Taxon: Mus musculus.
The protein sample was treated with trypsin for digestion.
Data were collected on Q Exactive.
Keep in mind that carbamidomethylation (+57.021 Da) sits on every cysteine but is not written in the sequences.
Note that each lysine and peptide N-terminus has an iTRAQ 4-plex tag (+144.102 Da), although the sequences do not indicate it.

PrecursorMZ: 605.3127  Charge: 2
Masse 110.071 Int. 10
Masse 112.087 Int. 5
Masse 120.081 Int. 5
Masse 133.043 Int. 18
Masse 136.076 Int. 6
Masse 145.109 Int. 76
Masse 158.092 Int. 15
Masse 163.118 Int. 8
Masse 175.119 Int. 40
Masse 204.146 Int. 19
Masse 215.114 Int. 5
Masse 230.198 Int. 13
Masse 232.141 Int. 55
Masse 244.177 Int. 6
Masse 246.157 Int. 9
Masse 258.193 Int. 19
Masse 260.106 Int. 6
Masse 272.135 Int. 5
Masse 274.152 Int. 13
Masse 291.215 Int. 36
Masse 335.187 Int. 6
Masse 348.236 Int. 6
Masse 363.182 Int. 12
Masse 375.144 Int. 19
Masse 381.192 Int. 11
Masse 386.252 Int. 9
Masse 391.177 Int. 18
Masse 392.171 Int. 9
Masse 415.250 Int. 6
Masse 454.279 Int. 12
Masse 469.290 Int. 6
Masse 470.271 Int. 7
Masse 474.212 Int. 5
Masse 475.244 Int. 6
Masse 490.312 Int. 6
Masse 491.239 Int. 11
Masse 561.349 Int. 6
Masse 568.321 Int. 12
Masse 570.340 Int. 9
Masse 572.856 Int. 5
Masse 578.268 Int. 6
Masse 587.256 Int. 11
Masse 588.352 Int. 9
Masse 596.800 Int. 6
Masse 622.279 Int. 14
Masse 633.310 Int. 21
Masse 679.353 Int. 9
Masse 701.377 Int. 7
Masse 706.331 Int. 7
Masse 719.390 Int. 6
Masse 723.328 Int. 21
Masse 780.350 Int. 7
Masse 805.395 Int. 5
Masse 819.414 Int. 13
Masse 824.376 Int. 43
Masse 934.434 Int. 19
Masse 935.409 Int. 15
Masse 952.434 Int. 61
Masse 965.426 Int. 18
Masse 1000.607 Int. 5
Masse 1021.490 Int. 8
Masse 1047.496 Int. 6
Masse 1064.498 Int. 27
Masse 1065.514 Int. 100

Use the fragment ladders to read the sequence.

The precursor appears at m/z 605.3127 with charge 2+; its neutral mass is 1208.611 Da.

The y ions, taken from the C-terminus, build up from water plus a proton (19.018):
y1 175.119: +156.101 = R
y2 232.141: +57.022 = G
y3 392.171: +160.030 = C(+57.02)
y4 491.239: +99.068 = V
y5 622.279: +131.040 = M
y6 723.328: +101.049 = T
y7 824.376: +101.048 = T
y8 952.434: +128.058 = Q
What remains between the final y ion and the whole peptide (MH+)? 257.18 = L/I with the terminal +144.10

With a proton (1.007) as the starting point, the b ladder from the N-terminus reads:
b1 258.193: +257.186 = L/I with the terminal +144.10
b2 386.252: +128.059 = Q
b4 588.352: +202.100 = maybe T + T
b5 719.390: +131.038 = M

Match: LQTTMVCGR, calculated mass 1208.613 Da. Note that the steps do not separate L from I.

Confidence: confident
Peaks accounted for: 112.087 (immonium R-NH3), 133.043 (immonium C(cam)), 145.109 (tag ion), 158.092 (y1-NH3), 175.119 (y1), 215.114 (y2-NH3), 230.198 (a1), 232.141 (y2), 258.193 (b1), 260.106 (int VC), 375.144 (y3-NH3), 386.252 (b2), 392.171 (y3), 469.290 (b3-H2O), 470.271 (b3-NH3), 474.212 (y4-NH3), 491.239 (y4), 570.340 (b4-H2O), 588.352 (b4), 596.800 (p-NH3++), 622.279 (y5), 701.377 (b5-H2O), 719.390 (b5), 723.328 (y6), 824.376 (y7), 935.409 (y8-NH3), 952.434 (y8)